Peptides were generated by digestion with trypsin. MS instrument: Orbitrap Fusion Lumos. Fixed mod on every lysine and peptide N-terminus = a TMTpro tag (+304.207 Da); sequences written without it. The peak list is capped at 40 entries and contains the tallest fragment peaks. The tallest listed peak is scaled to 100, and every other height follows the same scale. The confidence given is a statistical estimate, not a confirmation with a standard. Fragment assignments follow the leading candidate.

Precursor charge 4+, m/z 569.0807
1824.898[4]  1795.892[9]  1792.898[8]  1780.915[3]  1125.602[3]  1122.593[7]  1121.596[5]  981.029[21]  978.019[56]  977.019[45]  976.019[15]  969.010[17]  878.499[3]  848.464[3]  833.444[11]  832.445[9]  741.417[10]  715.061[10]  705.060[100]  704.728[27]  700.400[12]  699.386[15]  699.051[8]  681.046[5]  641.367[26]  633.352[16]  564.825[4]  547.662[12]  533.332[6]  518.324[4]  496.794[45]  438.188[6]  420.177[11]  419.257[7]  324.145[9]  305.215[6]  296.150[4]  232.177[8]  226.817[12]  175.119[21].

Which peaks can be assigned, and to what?
y1 +R = 175.119; y6^2+ = 496.794; y9^3+ +KTD = 547.662; y10^2+ +D = 878.499; b1 +N = 419.257; b2 +V = 518.324; b3 +D = 633.352; b4^2+ +K = 533.332; b6^2+ +TD = 641.367; b11^3+ = 700.400; p-NH3^4+ = 564.825; intact tag = 305.215

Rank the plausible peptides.
NVDKTDAAQKDR
Assignment confidence: 99%

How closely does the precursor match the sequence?
The computed m/z is 569.0812; the error is therefore -0.9 ppm.

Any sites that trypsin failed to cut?
missed=2; after K4 and K10.

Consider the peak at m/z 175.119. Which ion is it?
That peak, m/z 175.119, is y1: the last residue (R), charge 1+.